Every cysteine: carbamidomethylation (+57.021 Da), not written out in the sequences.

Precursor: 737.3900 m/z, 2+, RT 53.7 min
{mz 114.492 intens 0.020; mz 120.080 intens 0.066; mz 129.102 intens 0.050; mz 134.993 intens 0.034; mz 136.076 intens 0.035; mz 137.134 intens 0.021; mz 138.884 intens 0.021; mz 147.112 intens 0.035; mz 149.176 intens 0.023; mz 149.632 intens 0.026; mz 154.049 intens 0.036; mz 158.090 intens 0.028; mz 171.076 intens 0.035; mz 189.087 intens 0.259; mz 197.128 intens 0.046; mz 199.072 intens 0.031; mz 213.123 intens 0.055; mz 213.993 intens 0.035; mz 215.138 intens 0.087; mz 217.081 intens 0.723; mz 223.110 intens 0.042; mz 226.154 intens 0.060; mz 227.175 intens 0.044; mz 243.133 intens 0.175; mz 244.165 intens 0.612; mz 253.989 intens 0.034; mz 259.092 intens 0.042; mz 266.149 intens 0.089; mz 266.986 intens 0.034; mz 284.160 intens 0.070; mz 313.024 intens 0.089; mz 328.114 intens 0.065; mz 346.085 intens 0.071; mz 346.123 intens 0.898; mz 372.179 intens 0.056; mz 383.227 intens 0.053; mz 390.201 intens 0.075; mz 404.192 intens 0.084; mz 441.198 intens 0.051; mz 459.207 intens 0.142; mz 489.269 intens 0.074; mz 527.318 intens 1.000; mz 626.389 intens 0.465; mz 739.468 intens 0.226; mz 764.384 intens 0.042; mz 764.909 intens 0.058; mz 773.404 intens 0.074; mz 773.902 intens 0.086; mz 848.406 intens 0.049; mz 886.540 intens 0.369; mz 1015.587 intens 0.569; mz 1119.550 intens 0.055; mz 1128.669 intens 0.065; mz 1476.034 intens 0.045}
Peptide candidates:
#1 SEEIEFIVPSVPK - 99%
Monoisotopic mass: 1472.7763 Da
Precursor mass error: -7.3 ppm
Explained intensity: 85%
Protein: Neural cell adhesion molecule L1-like protein (CHL1, O00533)
Residues: 120-132
Measured neutral mass: 1472.765 Da
Order not fixed by the main ion series: S1-E2, P9-V11
Marked peaks:
{mz 114.492 intens 0.020 = unknown; mz 120.080 intens 0.066 = imm. F; mz 129.102 intens 0.050 = y1-H2O; mz 134.993 intens 0.034 = unknown; mz 136.076 intens 0.035 = unknown; mz 137.134 intens 0.021 = unknown; mz 138.884 intens 0.021 = unknown; mz 147.112 intens 0.035 = y1; mz 149.176 intens 0.023 = unknown; mz 149.632 intens 0.026 = unknown; mz 154.049 intens 0.036 = unknown; mz 158.090 intens 0.028 = unknown; mz 171.076 intens 0.035 = unknown; mz 189.087 intens 0.259 = a2; mz 197.128 intens 0.046 = internal-VP; mz 199.072 intens 0.031 = b2-H2O; mz 213.123 intens 0.055 = unknown; mz 213.993 intens 0.035 = unknown; mz 215.138 intens 0.087 = internal-EI-CO; mz 217.081 intens 0.723 = b2; mz 223.110 intens 0.042 = unknown; mz 226.154 intens 0.060 = y2-H2O; mz 227.175 intens 0.044 = unknown; mz 243.133 intens 0.175 = internal-EI; mz 244.165 intens 0.612 = y2; mz 253.989 intens 0.034 = unknown; mz 259.092 intens 0.042 = internal-EE; mz 266.149 intens 0.089 = internal-VPS-H2O; mz 266.986 intens 0.034 = unknown; mz 284.160 intens 0.070 = internal-VPS; mz 313.024 intens 0.089 = unknown; mz 328.114 intens 0.065 = b3-H2O; mz 346.085 intens 0.071 = unknown; mz 346.123 intens 0.898 = b3; mz 372.179 intens 0.056 = internal-EEI; mz 383.227 intens 0.053 = internal-VPSV; mz 390.201 intens 0.075 = internal-IEF; mz 404.192 intens 0.084 = unknown; mz 441.198 intens 0.051 = b4-H2O; mz 459.207 intens 0.142 = b4; mz 489.269 intens 0.074 = internal-EFIV; mz 527.318 intens 1.000 = y5; mz 626.389 intens 0.465 = y6; mz 739.468 intens 0.226 = y7; mz 764.384 intens 0.042 = unknown; mz 764.909 intens 0.058 = unknown; mz 773.404 intens 0.074 = unknown; mz 773.902 intens 0.086 = unknown; mz 848.406 intens 0.049 = b7; mz 886.540 intens 0.369 = y8; mz 1015.587 intens 0.569 = y9; mz 1119.550 intens 0.055 = unknown; mz 1128.669 intens 0.065 = y10; mz 1476.034 intens 0.045 = unknown}

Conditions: The specimen is from Homo sapiens. Fragmentation = HCD.